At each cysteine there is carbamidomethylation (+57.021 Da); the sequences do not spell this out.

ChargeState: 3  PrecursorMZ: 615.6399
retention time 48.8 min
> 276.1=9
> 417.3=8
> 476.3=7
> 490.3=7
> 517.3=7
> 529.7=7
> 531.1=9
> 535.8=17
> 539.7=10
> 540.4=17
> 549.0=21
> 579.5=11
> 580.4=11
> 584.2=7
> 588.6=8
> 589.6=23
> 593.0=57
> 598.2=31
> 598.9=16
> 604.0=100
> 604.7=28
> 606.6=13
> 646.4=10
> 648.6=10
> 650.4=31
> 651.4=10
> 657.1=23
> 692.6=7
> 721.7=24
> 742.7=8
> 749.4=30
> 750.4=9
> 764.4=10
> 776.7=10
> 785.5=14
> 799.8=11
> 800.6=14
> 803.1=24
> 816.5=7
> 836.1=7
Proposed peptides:
1. LHNMQNGSTLVCTLTR 0.75
2. anything else 0.25
Neutral mass: 1843.898 Da
Assignments:
> 276.1=9 "y2"
> 417.3=8 "?"
> 476.3=7 "?"
> 490.3=7 "y4"
> 517.3=7 "?"
> 529.7=7 "?"
> 531.1=9 "?"
> 535.8=17 "?"
> 539.7=10 "?"
> 540.4=17 "?"
> 549.0=21 "b10++"
> 579.5=11 "?"
> 580.4=11 "?"
> 584.2=7 "?"
> 588.6=8 "?"
> 589.6=23 "?"
> 593.0=57 "?"
> 598.2=31 "b11++"
> 598.9=16 "?"
> 604.0=100 "?"
> 604.7=28 "?"
> 606.6=13 "?"
> 646.4=10 "?"
> 648.6=10 "?"
> 650.4=31 "y5"
> 651.4=10 "y5 isotope"
> 657.1=23 "?"
> 692.6=7 "?"
> 721.7=24 "?"
> 742.7=8 "?"
> 749.4=30 "y6"
> 750.4=9 "y6 isotope"
> 764.4=10 "?"
> 776.7=10 "?"
> 785.5=14 "b14++"
> 799.8=11 "?"
> 800.6=14 "?"
> 803.1=24 "?"
> 816.5=7 "?"
> 836.1=7 "b15++"

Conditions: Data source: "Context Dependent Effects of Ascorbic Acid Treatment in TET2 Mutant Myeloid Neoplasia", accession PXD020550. The sample was taken from Homo sapiens. The study examines how ascorbic acid restores TET2 dioxygenase activity in TET2-mutant myeloid neoplasia and how lysine acetylation of TET2 modulates this effect. These runs are LC-MS/MS analyses of TET2 protein, ectopically expressed in HEK293T cells and immunoprecipitated, to map lysine acetylation sites. Enzyme used for proteolysis: trypsin. The instrument was LTQ Orbitrap Elite, and the fragmentation method was CID. MS2 resolution: low (0.5 m/z tolerance).